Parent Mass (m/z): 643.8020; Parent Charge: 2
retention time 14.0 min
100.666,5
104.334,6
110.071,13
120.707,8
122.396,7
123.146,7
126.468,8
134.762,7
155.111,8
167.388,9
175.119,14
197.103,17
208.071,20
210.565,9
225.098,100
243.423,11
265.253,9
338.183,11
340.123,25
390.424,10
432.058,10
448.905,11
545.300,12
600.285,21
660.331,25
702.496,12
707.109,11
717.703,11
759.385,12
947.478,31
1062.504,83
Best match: SHDSTVDQLER [0.99]
PTMs: none | Calculated mass: 1285.5899 Da | Mass error: -0.3 ppm | Intensity explained: 63% | Cleavages seen: 6 of 10 | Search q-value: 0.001 | Neutral mass: 1285.589 Da | Stretches of unproven order: S4-V6, Q8-E10
Annotation:
110.07 Imm-H
175.12 y1
197.10 a2
225.10 b2
340.12 b3
545.30 y4
600.29 y10^2+
660.33 y5
947.48 y8
1062.50 y9

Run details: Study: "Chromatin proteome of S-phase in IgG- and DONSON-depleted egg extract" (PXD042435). The analysed material came from Xenopus laevis. Sample conditions: material: egg extract replicating chromatin; fraction: band 04. Proteolysis was carried out with trypsin. Which instrument? Orbitrap Fusion Lumos.